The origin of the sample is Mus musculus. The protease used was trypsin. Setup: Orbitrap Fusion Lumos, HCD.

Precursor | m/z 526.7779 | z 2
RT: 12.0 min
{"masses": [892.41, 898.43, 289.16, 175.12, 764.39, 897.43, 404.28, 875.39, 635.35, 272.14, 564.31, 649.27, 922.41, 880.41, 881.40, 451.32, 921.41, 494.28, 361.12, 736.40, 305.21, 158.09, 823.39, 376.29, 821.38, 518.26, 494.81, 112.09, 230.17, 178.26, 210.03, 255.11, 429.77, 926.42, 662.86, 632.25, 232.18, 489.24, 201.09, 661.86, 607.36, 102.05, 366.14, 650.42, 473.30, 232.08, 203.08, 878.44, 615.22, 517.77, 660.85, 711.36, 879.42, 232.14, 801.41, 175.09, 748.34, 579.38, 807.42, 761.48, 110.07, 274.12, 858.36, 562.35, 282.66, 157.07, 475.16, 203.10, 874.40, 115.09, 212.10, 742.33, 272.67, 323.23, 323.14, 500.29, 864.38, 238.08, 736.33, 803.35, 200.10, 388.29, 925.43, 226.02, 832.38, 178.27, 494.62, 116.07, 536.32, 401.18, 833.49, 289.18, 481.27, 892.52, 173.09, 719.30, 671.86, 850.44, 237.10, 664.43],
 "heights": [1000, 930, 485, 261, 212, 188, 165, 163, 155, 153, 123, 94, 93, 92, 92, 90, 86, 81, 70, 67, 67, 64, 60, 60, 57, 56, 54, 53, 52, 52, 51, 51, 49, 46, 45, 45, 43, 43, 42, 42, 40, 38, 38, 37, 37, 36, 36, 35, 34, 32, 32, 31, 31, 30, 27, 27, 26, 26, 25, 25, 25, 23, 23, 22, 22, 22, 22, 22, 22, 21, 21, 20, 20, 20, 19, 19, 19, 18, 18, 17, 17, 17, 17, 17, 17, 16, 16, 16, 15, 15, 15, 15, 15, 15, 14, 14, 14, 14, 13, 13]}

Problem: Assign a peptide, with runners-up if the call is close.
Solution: {"(+304.21)-VC(+57.02)AEGGR": 0.99}

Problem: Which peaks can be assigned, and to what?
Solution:
- 102.05: imm E
- 112.09: imm R-NH3
- 158.09: y1-NH3+
- 175.12: y1+
- 232.14: y2+
- 272.14: y3-NH3+
- 289.16: y3+
- 305.21: whole tag
- 361.12: C(+57.02)AE internal
- 376.29: a1+
- 401.18: y4-NH3+
- 404.28: b1+
- 489.24: y5+
- 517.77: prec-H2O++
- 518.26: prec-NH3++
- 536.32: a2+
- 564.31: b2+
- 607.36: a3+
- 632.25: y6-NH3+
- 635.35: b3+
- 649.27: y6+
- 736.40: a4+
- 764.39: b4+
- 850.44: a6+
- 878.44: b6+